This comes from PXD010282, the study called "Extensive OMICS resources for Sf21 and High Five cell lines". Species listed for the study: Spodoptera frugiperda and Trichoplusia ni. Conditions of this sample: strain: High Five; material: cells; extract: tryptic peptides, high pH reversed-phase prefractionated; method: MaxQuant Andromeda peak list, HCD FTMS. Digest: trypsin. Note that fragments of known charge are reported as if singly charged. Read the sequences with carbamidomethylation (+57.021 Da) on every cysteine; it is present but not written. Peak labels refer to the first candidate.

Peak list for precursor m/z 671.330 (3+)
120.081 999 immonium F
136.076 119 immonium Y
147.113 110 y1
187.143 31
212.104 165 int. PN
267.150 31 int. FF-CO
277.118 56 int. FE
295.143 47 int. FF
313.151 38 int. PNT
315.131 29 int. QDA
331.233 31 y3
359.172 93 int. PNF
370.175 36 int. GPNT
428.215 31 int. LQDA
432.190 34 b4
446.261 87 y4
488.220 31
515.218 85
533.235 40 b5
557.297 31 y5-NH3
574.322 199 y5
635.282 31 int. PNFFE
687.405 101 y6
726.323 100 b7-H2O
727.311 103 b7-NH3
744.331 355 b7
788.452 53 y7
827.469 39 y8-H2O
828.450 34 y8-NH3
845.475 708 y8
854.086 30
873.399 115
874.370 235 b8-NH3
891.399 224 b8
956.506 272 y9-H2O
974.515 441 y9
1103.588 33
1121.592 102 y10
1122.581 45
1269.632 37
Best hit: YGPNTPNFFEGTLQDAIK, probability 99%
Formula: C92H134N22O29; Theoretical neutral mass: 2010.9687 Da; Share of listed intensity explained: 92%; Bonds covered: 12 of 17; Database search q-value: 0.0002; Source protein: FAS-associated factor 1 isoform X1 (LOC113502954, A0A7E5WIJ1); Species: Trichoplusia ni; Measured neutral mass: 2010.968 Da; Residues whose order the peaks leave open: Y1-N4, P6-N7, A16-I17